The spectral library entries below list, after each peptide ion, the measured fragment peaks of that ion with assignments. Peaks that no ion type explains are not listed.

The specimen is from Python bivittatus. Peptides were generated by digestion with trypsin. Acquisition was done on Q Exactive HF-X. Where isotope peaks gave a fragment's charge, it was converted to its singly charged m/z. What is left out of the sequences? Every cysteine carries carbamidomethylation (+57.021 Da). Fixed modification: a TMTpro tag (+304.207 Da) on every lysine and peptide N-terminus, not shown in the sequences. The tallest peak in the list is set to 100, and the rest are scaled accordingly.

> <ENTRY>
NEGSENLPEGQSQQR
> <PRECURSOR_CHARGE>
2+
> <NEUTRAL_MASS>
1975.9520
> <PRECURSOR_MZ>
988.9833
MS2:
1048.5221 100 "b(7)"
935.4373 78 "b(6)"
703.3477 74 "y(6)"
1429.6672 65 "y(13)"
929.4432 58 "y(8)"
1156.5702 40 "y(10)"
419.2574 38 "b(1)"
980.4780 36 "precursor-NH3^2"
1042.5266 35 "y(9)"
548.3000 35 "b(2)"
821.3956 27 "b(5)"
175.1190 27 "y(1)"
1020.5274 26 "a(7)"
912.4164 24 "y(8)-NH3"
1274.6169 17 "b(9)"
1285.6088 16 "y(11)"
518.2678 15 "y(4)"
692.3536 14 "b(4)"
305.2141 12 "whole tag"
605.3235 12 "b(3)"
907.4418 9 "a(6)"
520.3052 9 "a(2)"
Confidence: 0.99